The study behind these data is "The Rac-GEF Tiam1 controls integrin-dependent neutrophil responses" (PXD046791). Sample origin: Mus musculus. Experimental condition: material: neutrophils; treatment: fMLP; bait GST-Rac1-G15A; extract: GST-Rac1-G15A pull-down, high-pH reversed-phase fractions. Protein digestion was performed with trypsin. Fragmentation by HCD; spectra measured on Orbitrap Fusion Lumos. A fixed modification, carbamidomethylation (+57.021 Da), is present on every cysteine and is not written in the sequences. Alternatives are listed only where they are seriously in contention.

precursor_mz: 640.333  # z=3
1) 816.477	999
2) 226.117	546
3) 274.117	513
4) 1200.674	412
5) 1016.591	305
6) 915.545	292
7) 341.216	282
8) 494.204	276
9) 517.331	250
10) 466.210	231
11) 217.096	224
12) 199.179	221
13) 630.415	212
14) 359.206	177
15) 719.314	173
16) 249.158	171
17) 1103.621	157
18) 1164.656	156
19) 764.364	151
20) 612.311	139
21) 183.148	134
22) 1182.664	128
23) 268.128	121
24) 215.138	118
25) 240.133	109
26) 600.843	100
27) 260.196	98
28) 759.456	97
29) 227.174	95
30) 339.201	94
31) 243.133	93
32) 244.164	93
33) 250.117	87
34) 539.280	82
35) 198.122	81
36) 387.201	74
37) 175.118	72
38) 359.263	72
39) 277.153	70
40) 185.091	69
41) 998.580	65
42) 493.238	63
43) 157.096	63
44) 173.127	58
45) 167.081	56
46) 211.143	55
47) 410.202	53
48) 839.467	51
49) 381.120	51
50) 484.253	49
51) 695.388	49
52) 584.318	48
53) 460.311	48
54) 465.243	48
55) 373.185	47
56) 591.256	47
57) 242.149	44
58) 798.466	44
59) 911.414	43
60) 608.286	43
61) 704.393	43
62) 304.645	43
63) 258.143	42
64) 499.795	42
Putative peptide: no confident match